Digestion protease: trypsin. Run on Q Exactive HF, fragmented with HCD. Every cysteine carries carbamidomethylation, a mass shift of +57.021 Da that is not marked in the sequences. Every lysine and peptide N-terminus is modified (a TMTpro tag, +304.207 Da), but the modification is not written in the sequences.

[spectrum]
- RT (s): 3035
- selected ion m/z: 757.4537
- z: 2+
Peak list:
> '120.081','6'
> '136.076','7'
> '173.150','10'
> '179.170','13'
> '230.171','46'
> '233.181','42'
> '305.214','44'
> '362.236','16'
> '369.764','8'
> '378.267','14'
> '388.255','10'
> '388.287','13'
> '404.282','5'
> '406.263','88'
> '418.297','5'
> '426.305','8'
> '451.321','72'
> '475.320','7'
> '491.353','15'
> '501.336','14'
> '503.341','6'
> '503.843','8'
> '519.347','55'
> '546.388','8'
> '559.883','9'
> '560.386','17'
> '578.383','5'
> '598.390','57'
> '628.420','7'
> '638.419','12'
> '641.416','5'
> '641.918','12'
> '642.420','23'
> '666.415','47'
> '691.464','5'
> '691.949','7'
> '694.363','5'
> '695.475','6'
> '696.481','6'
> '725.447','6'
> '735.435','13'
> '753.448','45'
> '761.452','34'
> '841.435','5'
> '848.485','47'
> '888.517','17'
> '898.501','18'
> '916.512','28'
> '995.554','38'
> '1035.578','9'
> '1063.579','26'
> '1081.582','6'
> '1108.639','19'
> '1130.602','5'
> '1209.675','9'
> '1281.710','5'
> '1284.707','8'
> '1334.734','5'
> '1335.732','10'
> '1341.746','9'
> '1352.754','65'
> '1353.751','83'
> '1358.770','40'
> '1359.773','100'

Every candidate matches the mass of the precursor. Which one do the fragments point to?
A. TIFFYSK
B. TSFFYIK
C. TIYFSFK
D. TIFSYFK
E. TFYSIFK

D.

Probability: 99%
Fragment matches: [(451.321, "y1"), (598.390, "y2"), (761.452, "y3"), (848.485, "y4"), (995.554, "y5"), (1108.639, "y6"), (406.263, "b1"), (519.347, "b2"), (666.415, "b3"), (753.448, "b4"), (916.512, "b5"), (1063.579, "b6"), (501.336, "b2-H2O"), (735.435, "b4-H2O"), (898.501, "b5-H2O"), (378.267, "a1"), (491.353, "a2"), (638.419, "a3"), (888.517, "a5"), (120.081, "Imm-F"), (136.076, "Imm-Y"), (305.214, "tag ion")]